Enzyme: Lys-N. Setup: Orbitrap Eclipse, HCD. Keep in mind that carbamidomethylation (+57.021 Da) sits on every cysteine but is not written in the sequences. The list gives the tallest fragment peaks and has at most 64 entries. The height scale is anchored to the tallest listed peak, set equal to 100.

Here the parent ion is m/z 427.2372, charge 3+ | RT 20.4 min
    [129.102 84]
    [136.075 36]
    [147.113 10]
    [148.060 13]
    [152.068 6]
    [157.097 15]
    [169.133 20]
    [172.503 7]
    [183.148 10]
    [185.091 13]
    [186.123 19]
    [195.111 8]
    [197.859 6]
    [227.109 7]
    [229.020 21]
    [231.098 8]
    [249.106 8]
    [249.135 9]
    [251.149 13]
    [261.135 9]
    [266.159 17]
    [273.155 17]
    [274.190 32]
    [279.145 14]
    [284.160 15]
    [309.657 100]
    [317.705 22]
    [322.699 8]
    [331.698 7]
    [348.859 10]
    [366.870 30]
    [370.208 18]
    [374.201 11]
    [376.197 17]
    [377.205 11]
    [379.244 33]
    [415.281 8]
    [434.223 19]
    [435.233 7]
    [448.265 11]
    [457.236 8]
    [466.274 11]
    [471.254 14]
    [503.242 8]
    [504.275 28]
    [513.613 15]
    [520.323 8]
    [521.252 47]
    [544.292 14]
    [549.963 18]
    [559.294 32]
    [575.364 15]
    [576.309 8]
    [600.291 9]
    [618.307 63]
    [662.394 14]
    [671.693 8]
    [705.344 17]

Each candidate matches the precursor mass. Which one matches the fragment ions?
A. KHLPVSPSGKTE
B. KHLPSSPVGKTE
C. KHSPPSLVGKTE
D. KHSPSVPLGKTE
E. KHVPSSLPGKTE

KHLPVSPSGKTE, listed as A. Matched b and y ions stand at 15 for A, 7 for B, 6 for C, 6 for D and 6 for E.

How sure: secure, 99%
Assignments: y6^2+ at 309.66, y6 at 618.31, y5 at 521.25, b3 at 379.24, y4 at 434.22, int PSGK at 370.21, int SGK at 273.16, y7 at 705.34, b2 at 266.16, b5 at 575.36, int PVS at 284.16, int PSGKT at 471.25, b6 at 662.39, y1 at 148.06, int SGKT at 374.20, y3 at 377.21, y6-H2O at 600.29, y5^2+ at 261.14, b2-NH3 at 249.14, y5-H2O at 503.24, y11^2+ at 576.31, y2 at 249.11, y2-H2O at 231.10, b6-H2O^2+ at 322.70, b6^2+ at 331.70